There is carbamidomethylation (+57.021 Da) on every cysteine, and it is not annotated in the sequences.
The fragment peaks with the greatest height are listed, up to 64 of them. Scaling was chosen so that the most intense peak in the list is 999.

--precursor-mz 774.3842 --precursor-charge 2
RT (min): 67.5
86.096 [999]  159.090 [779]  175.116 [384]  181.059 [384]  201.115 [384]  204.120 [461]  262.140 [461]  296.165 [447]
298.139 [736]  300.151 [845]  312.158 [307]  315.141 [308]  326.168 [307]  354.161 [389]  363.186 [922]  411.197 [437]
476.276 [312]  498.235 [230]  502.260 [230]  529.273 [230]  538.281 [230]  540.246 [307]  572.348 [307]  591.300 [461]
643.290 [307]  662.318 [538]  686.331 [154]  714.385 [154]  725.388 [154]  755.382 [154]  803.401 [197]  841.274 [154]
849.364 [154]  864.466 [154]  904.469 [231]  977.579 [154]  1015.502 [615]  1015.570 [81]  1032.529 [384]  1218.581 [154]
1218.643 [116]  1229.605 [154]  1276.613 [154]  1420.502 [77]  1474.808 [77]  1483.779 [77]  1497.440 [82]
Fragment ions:
- 262.14: y2 +DK
- 363.19: y3 +T
- 476.28: y4 +I
- 591.30: y5 +D
- 662.32: y6 +A
- 904.47: y8 +EL
- 1032.53: y9 +Q
- 1218.58: y10 +W
- 1015.50: y9-NH3
- 312.16: b3-H2O
- 498.24: b4-H2O
- 300.15: internal-LAD
- 315.14: internal-WQ
- 86.10: imm L/I
- 159.09: imm W
Best hit: ESLWQELADITDK
Chance of being right: 0.99
Competing matches: none found
Modified residues: none | Chemical formula: C68H106N16O25 | Mass error: +1.5 ppm | Matched intensity: 49% | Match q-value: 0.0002 | Precursor neutral mass: 1546.754 Da | Residues whose order the peaks leave open: E1-L3, E6-L7, D12-K13

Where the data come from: Digested with trypsin.